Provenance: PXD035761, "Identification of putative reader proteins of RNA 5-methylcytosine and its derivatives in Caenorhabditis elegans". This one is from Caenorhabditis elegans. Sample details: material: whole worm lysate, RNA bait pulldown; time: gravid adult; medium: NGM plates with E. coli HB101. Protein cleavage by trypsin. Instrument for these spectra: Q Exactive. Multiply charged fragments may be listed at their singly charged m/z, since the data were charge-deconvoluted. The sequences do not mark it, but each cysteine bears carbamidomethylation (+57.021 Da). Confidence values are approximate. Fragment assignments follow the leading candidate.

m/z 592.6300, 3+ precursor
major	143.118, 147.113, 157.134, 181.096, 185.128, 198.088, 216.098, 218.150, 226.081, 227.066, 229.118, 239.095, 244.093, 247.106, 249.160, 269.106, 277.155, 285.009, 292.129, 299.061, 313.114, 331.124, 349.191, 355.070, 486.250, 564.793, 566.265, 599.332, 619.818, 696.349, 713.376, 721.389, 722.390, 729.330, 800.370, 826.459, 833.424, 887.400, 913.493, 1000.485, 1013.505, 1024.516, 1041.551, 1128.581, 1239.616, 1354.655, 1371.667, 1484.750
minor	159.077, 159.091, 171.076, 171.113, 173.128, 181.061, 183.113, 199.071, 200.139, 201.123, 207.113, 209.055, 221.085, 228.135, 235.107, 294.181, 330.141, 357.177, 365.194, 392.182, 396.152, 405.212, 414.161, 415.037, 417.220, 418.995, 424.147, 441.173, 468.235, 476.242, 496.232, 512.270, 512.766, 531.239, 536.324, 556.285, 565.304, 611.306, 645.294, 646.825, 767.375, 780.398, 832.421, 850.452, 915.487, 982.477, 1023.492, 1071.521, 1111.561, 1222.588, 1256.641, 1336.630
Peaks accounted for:
- y1, 147.113
- int QS-H2O, 198.088
- y2-H2O, 200.139
- y2-NH3, 201.123
- int AY-CO, 207.113
- int QS, 216.098
- y2, 218.150
- int LN, 228.135
- int ID, 229.118
- int AY, 235.107
- int DQ, 244.093
- int YI-CO, 249.160
- int HM, 269.106
- int YI, 277.155
- b3, 292.129
- int DQS-H2O, 313.114
- int DQS, 331.124
- y3, 349.191
- int IDQ, 357.177
- int NIH, 365.194
- int YID, 392.182
- b4, 405.212
- y4-H2O, 468.235
- y4, 486.250
- int NIHM, 496.232
- y9-H2O²⁺, 512.270
- y9-NH3²⁺, 512.766
- y10-NH3²⁺, 556.285
- y10²⁺, 564.793
- y5, 599.332
- y11-H2O²⁺, 619.818
- y6-NH3, 696.349
- y6, 713.376
- y7, 826.459
- y8, 913.493
- y9-NH3, 1024.516
- y9, 1041.551
- y10-NH3, 1111.561
- y10, 1128.581
- y11-NH3, 1239.616
- y11, 1256.641
- y12, 1371.667
- y13, 1484.750
Proposed sequence: GAYIDQSQSLNIHMAK - very high
PTMs: none
Mass error: +0.5 ppm
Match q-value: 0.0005
Protein match: Ribonucleoside-diphosphate reductase large subunit (rnr-1, Q03604)
Neutral mass: 1774.868 Da
Order taken from the database: G1-Y3